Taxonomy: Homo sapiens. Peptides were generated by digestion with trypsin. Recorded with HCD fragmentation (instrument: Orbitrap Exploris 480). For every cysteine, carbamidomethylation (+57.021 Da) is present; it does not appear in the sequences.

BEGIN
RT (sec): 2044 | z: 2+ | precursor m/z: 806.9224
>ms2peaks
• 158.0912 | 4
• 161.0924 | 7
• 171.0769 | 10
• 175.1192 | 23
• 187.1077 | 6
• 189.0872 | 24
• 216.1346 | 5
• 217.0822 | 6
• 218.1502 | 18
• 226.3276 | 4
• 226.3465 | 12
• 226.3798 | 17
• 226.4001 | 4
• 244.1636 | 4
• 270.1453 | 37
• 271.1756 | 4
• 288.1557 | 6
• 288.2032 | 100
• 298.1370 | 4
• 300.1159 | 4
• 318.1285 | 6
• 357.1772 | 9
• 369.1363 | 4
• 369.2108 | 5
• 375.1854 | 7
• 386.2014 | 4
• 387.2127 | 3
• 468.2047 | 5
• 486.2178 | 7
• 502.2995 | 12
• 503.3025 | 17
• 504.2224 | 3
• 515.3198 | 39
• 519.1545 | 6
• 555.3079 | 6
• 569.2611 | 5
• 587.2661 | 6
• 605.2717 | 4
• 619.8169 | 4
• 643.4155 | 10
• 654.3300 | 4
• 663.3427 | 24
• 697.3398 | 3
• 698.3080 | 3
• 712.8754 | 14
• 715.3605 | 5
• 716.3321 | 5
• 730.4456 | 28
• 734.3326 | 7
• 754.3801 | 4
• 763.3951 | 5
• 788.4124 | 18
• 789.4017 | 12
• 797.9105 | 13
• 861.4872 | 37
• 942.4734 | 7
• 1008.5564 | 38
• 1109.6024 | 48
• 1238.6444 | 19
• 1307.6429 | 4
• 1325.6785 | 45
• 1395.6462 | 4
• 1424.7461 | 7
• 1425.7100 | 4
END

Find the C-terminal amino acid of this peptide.
Residue: lysine (K).

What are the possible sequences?
STVSETFMSKPSIAK
Chance of being right: 90%
Alternatives: -

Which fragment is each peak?
161.09,a2
171.08,b2-H2O
187.11,VS internal
189.09,b2
216.13,SK internal
217.08,SE internal
218.15,y2
270.15,b3-H2O
288.16,b3
318.13,SET internal
357.18,b4-H2O
369.21,PSIA internal
375.19,b4
486.22,b5-H2O
515.32,y5
555.31,y10++
587.27,b6-H2O
643.42,y6
663.34,y12++
712.88,y13++
730.45,y7
734.33,b7-H2O
763.40,y14++
797.91,precursor-H2O++
861.49,y8
1008.56,y9
1109.60,y10
1238.64,y11
1325.68,y12
1424.75,y13

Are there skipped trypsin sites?
None present.